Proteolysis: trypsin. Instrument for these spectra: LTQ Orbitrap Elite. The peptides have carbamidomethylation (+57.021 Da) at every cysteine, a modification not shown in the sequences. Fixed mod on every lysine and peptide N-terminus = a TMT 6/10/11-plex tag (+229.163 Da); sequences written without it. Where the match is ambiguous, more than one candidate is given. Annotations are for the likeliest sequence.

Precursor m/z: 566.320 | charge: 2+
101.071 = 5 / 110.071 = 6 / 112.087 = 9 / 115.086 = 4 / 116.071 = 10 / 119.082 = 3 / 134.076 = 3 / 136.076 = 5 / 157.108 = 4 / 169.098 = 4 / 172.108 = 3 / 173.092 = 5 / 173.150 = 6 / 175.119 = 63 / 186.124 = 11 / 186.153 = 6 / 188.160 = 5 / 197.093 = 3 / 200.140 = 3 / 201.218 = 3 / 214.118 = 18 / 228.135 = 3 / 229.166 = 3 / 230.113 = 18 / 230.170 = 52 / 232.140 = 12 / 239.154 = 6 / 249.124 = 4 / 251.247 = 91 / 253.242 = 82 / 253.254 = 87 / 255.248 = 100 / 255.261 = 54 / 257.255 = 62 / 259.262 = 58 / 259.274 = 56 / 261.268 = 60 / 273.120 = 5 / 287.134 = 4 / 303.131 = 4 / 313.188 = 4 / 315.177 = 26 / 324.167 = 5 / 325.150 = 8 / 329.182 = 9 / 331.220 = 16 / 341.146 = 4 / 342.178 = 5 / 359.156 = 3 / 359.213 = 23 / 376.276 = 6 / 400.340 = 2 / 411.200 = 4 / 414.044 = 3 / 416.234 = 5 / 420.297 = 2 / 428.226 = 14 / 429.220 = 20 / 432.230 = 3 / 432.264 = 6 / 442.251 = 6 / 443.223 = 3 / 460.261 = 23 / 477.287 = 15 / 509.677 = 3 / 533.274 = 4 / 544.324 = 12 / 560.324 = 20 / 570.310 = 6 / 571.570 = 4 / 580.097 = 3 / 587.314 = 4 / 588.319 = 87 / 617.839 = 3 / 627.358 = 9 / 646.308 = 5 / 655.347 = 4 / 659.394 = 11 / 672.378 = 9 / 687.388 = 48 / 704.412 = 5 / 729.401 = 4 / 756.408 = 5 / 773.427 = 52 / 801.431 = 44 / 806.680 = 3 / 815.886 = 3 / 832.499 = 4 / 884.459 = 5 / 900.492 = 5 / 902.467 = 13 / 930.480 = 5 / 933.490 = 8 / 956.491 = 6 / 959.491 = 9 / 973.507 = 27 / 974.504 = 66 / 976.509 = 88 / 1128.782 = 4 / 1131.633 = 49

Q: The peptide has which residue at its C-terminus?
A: Arginine, i.e. R.

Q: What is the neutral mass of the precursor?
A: 1130.625 Da, where the mass equals 2 times (m/z − 1.00728).

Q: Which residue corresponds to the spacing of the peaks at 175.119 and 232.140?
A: The spacing of 57.021 matches glycine (G), whose residue mass is 57.021.

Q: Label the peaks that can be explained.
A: 175.12 y1 +R, 232.14 y2 +G, 544.32 y5 +VNV, 672.38 y6 +Q, 773.43 y7 +T, 359.21 b1 +E, 460.26 b2 +T, 588.32 b3 +Q, 687.39 b4 +V, 801.43 b5 +N, 900.49 b6 +V, 157.11 y1-H2O, 428.23 y4-NH3, 655.35 y6-NH3, 442.25 b2-H2O, 570.31 b3-H2O, 331.22 a1, 432.26 a2, 560.32 a3, 659.39 a4, 1131.63 p, 313.19 internal-VNV, 329.18 internal-TQV, 342.18 internal-QVN, 443.22 internal-TQVN, 101.07 immonium Q, 112.09 immonium R-NH3, 230.17 intact tag

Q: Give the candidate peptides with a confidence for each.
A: ETQVNVGR (high)

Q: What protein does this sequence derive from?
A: Cytochrome b561 domain-containing protein (MGAL_10B082362, A0A8B6HJA5), residues 284 to 291.

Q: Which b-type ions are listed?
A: b1, b2, b3, b4, b5 and b6.

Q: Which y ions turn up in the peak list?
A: y1, y2, y5, y6 and y7.

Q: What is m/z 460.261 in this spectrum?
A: Peak m/z 460.261 -> b2: the first 2 residues (ET), charge 1+.